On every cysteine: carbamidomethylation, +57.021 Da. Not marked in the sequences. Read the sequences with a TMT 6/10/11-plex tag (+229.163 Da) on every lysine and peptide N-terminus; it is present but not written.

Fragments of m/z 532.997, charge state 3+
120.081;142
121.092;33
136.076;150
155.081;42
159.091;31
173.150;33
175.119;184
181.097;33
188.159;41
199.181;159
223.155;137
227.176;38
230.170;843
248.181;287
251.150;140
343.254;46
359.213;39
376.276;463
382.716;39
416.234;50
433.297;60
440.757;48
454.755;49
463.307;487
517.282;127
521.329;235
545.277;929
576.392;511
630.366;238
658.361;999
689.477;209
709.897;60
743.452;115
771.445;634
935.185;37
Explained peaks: 199.181 -> internal II-CO, 223.155 -> y2-H2O++, 227.176 -> internal II, 230.170 -> whole tag, 251.150 -> internal IH, 359.213 -> b1, 376.276 -> y1, 416.234 -> b2, 454.755 -> b6++, 463.307 -> y2, 517.282 -> a3, 545.277 -> b3, 576.392 -> y3, 630.366 -> a4, 658.361 -> b4, 689.477 -> y4, 743.452 -> a5, 771.445 -> b5
Putative IDs:
1) EGEIIHLISK (confidence 0.99)
Elemental formula: C67[13C]8H127N15[15N]2O20
Theoretical neutral mass: 1595.9652 Da
Share of listed intensity explained: 80%
Backbone bonds with an ion: 9 of 9
Stretches of unproven order: none

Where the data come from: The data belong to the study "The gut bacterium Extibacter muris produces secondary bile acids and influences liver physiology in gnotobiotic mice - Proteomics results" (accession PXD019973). The sample analysed here came from Mus musculus. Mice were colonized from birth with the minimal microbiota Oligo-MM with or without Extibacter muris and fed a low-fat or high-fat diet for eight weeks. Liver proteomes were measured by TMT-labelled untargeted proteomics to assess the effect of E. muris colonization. The sample: material: liver. Digestion protease: trypsin. The experiment used Q Exactive HF as its mass spectrometer.